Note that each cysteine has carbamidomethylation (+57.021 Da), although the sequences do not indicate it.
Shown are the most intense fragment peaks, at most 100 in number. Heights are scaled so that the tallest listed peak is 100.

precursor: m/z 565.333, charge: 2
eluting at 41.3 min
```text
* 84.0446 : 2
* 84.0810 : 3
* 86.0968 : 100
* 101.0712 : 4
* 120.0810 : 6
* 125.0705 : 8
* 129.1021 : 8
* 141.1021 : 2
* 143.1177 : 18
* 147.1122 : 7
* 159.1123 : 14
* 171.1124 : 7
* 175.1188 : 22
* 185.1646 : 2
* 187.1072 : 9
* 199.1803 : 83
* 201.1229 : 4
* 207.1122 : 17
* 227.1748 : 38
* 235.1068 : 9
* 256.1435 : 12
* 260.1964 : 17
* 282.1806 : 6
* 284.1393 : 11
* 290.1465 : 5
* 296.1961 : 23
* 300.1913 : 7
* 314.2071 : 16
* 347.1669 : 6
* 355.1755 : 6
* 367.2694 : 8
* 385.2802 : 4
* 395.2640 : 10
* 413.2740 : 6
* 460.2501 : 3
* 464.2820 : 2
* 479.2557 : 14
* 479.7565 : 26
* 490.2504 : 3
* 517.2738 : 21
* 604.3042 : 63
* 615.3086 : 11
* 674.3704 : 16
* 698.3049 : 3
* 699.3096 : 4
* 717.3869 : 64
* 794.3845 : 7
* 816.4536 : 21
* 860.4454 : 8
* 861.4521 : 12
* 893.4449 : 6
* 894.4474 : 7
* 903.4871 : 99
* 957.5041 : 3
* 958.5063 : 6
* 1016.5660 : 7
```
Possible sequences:
1. LLSVLSGLGDR: 99%
Modified residues: none | Calculated mass: 1128.6503 Da | Explained intensity: 72% | Bond coverage: 10 of 10 | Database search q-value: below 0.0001 | From protein: GH26 domain-containing protein (NEZAVI_LOCUS687, A0A9P0E6F0) | Location: 59-69 | Order taken from the database: none
Assigned peaks: imm. L/I = 86.0968; int GL-CO = 143.1177; int SV-CO = 159.1123; int GL = 171.1124; y_1 = 175.1188; int SV = 187.1072; a_2 = 199.1803; int LS = 201.1229; b_2 = 227.1748; int LSV-H2O = 282.1806; y_2 = 290.1465; b_3-H2O = 296.1961; int LSV = 300.1913; b_3 = 314.2071; y_3 = 347.1669; a_4 = 385.2802; b_4-H2O = 395.2640; b_4 = 413.2740; y_4 = 460.2501; y_5 = 517.2738; y_6 = 604.3042; y_7 = 717.3869; y_8 = 816.4536; y_9 = 903.4871; y_10 = 1016.5660

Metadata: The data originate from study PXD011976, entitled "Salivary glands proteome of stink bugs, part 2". Material from Nezara viridula was analysed. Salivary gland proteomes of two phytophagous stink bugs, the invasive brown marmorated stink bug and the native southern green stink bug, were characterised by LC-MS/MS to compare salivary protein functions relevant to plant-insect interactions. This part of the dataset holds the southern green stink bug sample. Sample conditions: material: salivary glands; sex and stage: mature female; extract: soluble protein extract, trypsin digest. Protein digestion was performed with trypsin. The experiment used Q Exactive Plus as its mass spectrometer.